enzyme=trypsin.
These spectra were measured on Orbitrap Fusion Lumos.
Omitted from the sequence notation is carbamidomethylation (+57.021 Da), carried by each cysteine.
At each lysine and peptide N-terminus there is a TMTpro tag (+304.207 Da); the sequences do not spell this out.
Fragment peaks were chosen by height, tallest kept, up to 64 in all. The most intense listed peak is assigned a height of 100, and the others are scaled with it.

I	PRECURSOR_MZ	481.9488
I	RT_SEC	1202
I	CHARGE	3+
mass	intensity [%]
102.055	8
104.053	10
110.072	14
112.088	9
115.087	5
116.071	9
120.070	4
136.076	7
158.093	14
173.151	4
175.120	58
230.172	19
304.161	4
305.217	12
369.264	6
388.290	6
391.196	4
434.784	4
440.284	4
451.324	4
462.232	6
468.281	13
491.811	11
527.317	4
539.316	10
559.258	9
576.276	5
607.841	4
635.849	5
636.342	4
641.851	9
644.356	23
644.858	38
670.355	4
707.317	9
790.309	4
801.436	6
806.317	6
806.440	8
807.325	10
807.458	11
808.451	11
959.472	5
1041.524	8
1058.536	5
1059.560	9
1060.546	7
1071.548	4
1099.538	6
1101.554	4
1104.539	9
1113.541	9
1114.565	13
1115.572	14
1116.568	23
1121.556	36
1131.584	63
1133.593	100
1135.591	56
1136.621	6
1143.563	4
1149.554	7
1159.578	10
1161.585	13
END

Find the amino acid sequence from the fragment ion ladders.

The precursor ion at m/z 481.9488 carries charge 3+, so its neutral mass is 1442.825 Da.

The y series goes from the C-terminus, and its starting value is water plus a proton (19.018):
y1 175.120: +156.102 = R
y2 304.161: +129.041 = E
y3 391.196: +87.035 = S
y4 462.232: +71.036 = A
y5 576.276: +114.044 = N
y6 707.317: +131.041 = M
From the last y ion to the whole peptide (MH+): 736.51 = K(+304.21) with the terminal +304.21

The peptide comes out as KMNASER, calculated mass 1442.816 Da.

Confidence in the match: 0.99
Identified fragments:
| m/z | ion |
|---|---|
| 102.055 | immonium E |
| 104.053 | immonium M |
| 112.088 | immonium R-NH3 |
| 158.093 | y1-NH3 |
| 175.120 | y1 |
| 304.161 | y2 |
| 305.217 | whole tag |
| 369.264 | b1^2 |
| 391.196 | y3 |
| 434.784 | b2^2 |
| 462.232 | y4 |
| 491.811 | b3^2 |
| 576.276 | y5 |
| 707.317 | y6 |